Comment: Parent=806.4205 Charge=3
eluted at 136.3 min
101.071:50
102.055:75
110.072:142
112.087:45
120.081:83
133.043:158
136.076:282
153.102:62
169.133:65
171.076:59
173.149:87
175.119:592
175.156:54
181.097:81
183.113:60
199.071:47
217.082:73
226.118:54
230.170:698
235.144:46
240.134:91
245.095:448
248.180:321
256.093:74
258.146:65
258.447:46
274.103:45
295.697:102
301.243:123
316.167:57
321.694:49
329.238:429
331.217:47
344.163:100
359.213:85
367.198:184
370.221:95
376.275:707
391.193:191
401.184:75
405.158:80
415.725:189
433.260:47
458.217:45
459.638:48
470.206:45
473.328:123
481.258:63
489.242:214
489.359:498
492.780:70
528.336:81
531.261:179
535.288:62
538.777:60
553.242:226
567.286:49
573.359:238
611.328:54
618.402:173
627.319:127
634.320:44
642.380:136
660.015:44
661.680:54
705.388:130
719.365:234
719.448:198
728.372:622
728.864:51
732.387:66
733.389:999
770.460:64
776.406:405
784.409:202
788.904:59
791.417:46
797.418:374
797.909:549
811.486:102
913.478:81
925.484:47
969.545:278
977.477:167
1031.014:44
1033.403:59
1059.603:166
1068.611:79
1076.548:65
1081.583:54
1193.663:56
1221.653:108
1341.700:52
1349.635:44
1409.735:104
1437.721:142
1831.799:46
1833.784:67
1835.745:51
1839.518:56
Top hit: [TMT6plex]-VPFC[Carbamidomethyl]PM[Oxidation]VGSEVYSTEIK[TMT6plex]
Confidence: high, 99%
Other contenders: none
Modified residues: a TMT 6/10/11-plex tag on the N-terminus, carbamidomethylation on C4, oxidation on M6 and a TMT 6/10/11-plex tag on K17
Molecular formula: C103[13C]8H175N21[15N]2O32S2
Matched intensity: 39%
Cleavages seen: 11 of 16
Neutral mass: 2416.240 Da
Peak assignments: E immonium at 102.06 | F immonium at 120.08 | C(cam) immonium at 133.04 | Y immonium at 136.08 | intact tag at 230.17 | internal-GSE-H2O at 256.09 | internal-GSE at 274.10 | a1 at 301.24 | b1 at 329.24 | internal-PM[Oxidation]V at 344.16 | y1 at 376.28 | internal-PM[Oxidation]VG at 401.18 | internal-PFC[Carbamidomethyl] at 405.16 | y2 at 489.36 | b3 at 573.36 | y3 at 618.40 | y4 at 719.45 | b4 at 733.39 | b6-CH4SO at 913.48 | y6 at 969.55 | b6 at 977.48 | y7 at 1068.61 | b7 at 1076.55 | y10 at 1341.70 | b10 at 1349.64

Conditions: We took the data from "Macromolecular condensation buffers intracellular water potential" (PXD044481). This one is from Mus musculus. The peptides result from digestion with trypsin. Acquisition: HCD on Q Exactive.